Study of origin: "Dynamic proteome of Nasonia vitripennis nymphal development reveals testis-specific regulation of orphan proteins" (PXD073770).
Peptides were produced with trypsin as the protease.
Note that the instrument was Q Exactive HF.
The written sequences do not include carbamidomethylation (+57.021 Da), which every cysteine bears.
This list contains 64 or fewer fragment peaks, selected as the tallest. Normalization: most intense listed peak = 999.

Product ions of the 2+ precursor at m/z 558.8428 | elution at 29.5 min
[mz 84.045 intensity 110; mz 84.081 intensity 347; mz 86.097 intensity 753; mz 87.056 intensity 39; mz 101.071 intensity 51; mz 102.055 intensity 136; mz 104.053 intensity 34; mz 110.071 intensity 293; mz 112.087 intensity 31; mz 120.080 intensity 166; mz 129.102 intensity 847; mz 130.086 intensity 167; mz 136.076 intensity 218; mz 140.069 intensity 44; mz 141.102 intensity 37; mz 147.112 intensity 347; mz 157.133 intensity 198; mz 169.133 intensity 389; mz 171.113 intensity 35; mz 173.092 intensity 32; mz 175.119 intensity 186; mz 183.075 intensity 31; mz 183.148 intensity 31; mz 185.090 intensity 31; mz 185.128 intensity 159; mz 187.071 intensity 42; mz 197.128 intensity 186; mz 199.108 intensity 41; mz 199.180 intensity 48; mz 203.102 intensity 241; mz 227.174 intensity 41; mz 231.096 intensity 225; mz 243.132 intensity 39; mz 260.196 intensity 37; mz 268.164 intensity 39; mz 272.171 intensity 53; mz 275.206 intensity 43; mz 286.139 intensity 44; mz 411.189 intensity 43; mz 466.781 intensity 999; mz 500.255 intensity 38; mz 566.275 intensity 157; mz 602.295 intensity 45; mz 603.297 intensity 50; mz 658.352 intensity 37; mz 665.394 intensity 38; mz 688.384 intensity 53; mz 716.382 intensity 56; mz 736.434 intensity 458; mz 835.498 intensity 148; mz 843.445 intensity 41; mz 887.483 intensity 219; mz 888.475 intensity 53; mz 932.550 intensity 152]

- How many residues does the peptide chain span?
  10 residues long.

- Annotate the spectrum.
  84.081 immonium K-NH3, 86.097 immonium L/I, 87.056 immonium N, 129.102 y1-H2O, 130.086 y1-NH3, 136.076 immonium Y, 147.112 y1, 157.133 a2, 169.133 int. PV-CO, 171.113 int. VA, 185.128 b2, 197.128 int. PV, 268.164 int. APV, 275.206 y2, 466.781 y8^2, 658.352 int. PVAYNI, 665.394 y5, 736.434 y6, 835.498 y7, 932.550 y8

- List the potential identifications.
  LAPVAYNIKK - 99%

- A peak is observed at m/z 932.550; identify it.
  m/z 932.550: y8, the last 8 residues (PVAYNIKK), charge 1+.

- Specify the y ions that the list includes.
  y1, y2, y5, y6, y7 and y8.

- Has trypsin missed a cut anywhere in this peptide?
  1 left uncut: after K9.